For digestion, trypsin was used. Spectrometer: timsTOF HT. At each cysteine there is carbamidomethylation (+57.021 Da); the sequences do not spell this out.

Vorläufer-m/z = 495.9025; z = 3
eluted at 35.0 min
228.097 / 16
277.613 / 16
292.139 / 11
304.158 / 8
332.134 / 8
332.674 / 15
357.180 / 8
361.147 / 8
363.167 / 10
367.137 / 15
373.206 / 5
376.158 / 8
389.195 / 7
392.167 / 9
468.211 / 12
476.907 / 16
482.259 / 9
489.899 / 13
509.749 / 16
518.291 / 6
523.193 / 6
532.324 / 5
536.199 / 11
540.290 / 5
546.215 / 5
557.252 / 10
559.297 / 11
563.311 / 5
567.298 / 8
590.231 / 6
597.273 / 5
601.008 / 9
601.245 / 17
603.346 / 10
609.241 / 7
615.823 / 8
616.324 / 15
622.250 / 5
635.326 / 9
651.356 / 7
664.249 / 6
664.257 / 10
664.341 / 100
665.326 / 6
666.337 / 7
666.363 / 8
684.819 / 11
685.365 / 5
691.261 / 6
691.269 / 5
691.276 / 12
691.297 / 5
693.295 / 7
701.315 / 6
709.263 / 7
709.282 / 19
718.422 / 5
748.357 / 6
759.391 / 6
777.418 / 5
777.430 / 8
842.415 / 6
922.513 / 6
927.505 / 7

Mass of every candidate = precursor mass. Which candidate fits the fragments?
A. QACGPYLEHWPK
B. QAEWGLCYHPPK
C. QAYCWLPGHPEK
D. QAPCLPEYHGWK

Candidate C: QAYCWLPGHPEK. b and y ions that find a matching peak: 1 for A, 0 for B, 10 for C and 0 for D.

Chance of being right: 0.99
Marked peaks:
| m/z | ion |
|---|---|
| 292.139 | internal PGH |
| 332.674 | y(6) 2+ |
| 363.167 | b(3) |
| 373.206 | y(3) |
| 389.195 | internal PGHP |
| 482.259 | y(8) 2+ |
| 489.899 | parent-H2O 3+ |
| 523.193 | b(4) |
| 557.252 | b(9) 2+ |
| 567.298 | y(5) |
| 597.273 | b(10)-NH3 2+ |
| 664.341 | y(6) |
| 691.269 | b(5)-H2O |
| 709.282 | b(5) |
| 777.430 | y(7) |